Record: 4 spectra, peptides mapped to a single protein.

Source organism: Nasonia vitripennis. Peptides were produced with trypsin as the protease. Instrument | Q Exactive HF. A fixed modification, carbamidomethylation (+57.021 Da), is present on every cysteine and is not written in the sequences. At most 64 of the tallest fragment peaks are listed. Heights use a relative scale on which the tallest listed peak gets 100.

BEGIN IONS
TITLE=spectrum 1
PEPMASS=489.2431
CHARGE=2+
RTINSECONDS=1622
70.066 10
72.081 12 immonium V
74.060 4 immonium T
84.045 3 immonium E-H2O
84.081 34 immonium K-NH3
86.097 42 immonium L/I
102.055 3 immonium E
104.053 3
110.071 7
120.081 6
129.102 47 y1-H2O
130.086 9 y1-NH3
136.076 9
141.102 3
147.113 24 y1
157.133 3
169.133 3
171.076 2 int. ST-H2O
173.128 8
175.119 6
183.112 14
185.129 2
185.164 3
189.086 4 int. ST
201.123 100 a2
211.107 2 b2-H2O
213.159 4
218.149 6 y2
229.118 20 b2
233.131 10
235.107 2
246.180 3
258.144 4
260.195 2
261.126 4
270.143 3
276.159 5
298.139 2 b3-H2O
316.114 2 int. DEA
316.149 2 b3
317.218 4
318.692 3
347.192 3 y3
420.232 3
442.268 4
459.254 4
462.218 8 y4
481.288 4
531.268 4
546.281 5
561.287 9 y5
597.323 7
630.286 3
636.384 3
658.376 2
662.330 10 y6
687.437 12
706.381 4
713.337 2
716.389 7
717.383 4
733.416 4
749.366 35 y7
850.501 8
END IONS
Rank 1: DLSTVDEAK
Certainty: very high

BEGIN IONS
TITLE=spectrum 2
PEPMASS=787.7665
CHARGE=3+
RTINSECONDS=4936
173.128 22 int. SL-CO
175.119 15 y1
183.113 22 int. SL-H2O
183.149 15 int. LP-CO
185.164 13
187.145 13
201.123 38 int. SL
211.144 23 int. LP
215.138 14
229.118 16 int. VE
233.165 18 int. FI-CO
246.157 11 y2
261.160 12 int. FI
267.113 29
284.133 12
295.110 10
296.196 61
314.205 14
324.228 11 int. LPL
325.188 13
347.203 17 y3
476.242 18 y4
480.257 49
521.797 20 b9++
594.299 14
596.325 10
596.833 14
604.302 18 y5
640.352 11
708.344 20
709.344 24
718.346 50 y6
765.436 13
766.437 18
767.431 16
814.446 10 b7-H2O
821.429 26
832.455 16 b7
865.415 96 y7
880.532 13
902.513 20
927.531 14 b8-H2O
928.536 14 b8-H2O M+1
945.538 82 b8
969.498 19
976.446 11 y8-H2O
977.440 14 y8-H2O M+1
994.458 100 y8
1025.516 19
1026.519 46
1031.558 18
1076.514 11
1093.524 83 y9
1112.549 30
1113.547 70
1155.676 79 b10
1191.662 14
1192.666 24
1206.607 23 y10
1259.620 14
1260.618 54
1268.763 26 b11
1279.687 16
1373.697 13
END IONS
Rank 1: KFIQVESLPLIVEFNQETAR
Certainty: very high

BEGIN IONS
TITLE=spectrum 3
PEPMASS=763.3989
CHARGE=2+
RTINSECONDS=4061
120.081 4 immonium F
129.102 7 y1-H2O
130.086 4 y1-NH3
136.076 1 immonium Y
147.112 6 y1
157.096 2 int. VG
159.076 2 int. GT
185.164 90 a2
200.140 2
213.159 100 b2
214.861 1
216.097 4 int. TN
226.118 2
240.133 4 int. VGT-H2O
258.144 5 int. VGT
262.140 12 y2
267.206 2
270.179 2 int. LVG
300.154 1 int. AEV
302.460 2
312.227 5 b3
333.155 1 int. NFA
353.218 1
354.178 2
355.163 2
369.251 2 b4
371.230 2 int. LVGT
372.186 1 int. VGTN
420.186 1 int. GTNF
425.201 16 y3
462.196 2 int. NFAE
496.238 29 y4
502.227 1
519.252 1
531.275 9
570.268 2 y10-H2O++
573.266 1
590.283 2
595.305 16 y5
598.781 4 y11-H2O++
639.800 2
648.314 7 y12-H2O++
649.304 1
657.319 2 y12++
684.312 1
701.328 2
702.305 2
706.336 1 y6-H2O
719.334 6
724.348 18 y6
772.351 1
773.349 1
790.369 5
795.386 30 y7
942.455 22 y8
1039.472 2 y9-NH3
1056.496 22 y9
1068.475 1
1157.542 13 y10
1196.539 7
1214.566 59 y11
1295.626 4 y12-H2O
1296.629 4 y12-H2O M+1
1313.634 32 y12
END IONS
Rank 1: VLVGTNFAEVAYDK
Certainty: very high

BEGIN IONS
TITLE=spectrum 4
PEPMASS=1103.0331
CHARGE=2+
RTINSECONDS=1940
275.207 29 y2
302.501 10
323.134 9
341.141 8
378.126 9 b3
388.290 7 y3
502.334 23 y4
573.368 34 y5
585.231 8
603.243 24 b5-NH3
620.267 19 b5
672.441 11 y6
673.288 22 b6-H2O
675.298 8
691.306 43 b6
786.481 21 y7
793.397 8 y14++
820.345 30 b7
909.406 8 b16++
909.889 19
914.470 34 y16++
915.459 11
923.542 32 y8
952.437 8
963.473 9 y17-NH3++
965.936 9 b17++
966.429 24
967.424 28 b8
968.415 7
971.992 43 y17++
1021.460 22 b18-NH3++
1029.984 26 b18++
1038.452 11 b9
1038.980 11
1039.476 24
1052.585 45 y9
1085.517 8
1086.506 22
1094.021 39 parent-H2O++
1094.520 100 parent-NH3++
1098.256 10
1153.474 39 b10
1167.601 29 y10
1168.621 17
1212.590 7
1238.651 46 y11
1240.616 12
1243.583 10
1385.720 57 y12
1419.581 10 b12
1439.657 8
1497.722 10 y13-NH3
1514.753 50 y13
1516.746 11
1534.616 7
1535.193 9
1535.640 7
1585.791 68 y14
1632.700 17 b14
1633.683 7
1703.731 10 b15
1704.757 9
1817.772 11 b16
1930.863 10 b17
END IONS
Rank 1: FDDNKAEFADEHNVANLKK
Certainty: very high

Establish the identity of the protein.
Protein disulfide-isomerase (100121753, A0A7M7G6G1).

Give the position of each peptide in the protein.
DLSTVDEAK (138-146), FDDNKAEFADEHNVANLKK (208-226), KFIQVESLPLIVEFNQETAR (226-245), VLVGTNFAEVAYDK (370-383).

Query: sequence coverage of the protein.
61/496 residues (12%).